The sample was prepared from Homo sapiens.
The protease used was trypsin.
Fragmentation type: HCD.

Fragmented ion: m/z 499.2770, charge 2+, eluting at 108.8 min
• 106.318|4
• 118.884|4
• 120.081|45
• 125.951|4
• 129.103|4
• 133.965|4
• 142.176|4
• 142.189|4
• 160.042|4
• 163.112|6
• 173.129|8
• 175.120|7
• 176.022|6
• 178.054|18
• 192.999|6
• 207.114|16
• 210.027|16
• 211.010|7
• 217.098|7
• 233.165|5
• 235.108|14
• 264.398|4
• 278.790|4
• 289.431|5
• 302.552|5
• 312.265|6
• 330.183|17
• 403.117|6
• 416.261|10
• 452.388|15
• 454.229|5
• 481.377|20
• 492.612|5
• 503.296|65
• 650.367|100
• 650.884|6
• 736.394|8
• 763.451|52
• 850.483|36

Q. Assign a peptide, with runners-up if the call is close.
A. FSLFSAAVR
Certainty: very high, 99%

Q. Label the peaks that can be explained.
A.
mz,ion
175.120,y1+
416.261,y4+
503.296,y5+
650.367,y6+
763.451,y7+
850.483,y8+
235.108,b2+
217.098,b2-H2O+
330.183,b3-H2O+
207.114,a2+
120.081,Imm-F

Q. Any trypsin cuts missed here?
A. No missed cleavages.

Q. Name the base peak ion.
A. m/z 650.367 is labelled y6+, which refers to the last 6 residues (FSAAVR), charge 1+.

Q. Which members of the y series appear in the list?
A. y1, y4, y5, y6, y7 and y8.

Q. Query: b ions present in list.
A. b2.